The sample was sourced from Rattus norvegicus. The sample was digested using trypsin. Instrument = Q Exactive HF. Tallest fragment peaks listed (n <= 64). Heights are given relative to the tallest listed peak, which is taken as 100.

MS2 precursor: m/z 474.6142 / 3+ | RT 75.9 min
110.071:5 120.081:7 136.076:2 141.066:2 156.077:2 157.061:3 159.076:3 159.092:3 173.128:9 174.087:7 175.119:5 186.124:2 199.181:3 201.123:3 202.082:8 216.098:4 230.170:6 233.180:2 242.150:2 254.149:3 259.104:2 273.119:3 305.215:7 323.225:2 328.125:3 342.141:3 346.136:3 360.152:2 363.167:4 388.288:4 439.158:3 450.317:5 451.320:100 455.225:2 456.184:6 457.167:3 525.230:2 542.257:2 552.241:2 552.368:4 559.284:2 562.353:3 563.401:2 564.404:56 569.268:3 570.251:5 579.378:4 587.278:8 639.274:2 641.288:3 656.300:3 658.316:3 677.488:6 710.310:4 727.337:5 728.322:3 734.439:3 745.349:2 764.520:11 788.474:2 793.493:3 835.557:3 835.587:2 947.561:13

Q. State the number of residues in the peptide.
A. 11 residues long.

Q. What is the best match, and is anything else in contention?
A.
* NSGSQLASLLK[TMTpro] (0.99)

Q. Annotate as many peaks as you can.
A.
m/z 141.066: int(AS-H2O)
m/z 159.076: int(AS)
m/z 173.128: int(SL-CO)
m/z 174.087: a2+
m/z 201.123: int(SL)
m/z 202.082: b2+
m/z 216.098: int(SQ)
m/z 242.150: int(QL)
m/z 259.104: b3+
m/z 273.119: int(GSQ)
m/z 305.215: tag ion
m/z 328.125: b4-H2O+
m/z 346.136: b4+
m/z 360.152: int(SGSQ)
m/z 451.320: y1+
m/z 456.184: b5-H2O+
m/z 457.167: b5-NH3+
m/z 559.284: a6+
m/z 564.404: y2+
m/z 569.268: b6-H2O+
m/z 570.251: b6-NH3+
m/z 587.278: b6+
m/z 641.288: b7-NH3+
m/z 658.316: b7+
m/z 677.488: y3+
m/z 727.337: b8-H2O+
m/z 728.322: b8-NH3+
m/z 745.349: b8+
m/z 764.520: y4+
m/z 835.557: y5+

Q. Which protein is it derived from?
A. NAD(+) hydrolase SARM1 (Sarm1, D3ZUM2), residues 571 to 581.

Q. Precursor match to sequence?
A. With a calculated m/z of 474.6143, the error comes to -0.2 ppm.

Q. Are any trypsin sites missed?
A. Missed sites: 0.

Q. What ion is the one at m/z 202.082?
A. Identity of m/z 202.082: b2+ - the first 2 residues (NS), charge 1+.